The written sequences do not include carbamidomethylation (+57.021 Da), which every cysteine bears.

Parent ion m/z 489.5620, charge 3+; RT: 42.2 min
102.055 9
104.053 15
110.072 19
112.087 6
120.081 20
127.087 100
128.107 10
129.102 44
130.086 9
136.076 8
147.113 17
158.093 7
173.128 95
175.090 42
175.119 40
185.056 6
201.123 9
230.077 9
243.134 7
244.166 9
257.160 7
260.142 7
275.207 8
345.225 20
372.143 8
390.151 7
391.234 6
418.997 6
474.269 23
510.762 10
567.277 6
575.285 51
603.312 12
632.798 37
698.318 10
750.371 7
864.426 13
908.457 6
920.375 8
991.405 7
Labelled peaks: y1 +R (175.119); y3 +AV (345.225); y4 +E (474.269); y5 +E (603.312); y6 +F (750.371); y7 +N (864.426); y8++ +R (510.762); y9++ +E (575.285); y10++ +D (632.798); y11++ +M (698.318); y1-NH3 (158.093); y2-NH3 (257.160); a2 (175.090); E immonium (102.055); M immonium (104.053); R-NH3 immonium (112.087); F immonium (120.081)
Potential peptides:
1. AMDERNFEEAVR (99%)
Chemical formula: C60H95N19O22S; Precursor mass error: +1.5 ppm; Explained intensity: 44%; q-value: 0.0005; Taxon: Dreissena polymorpha; Neutral mass: 1465.664 Da; Residues the ladder does not order: A10-V11

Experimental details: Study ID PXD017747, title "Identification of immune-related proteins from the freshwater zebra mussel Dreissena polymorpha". The sample was prepared from Dreissena polymorpha. Proteolysis: trypsin. Instrument | Q Exactive HF.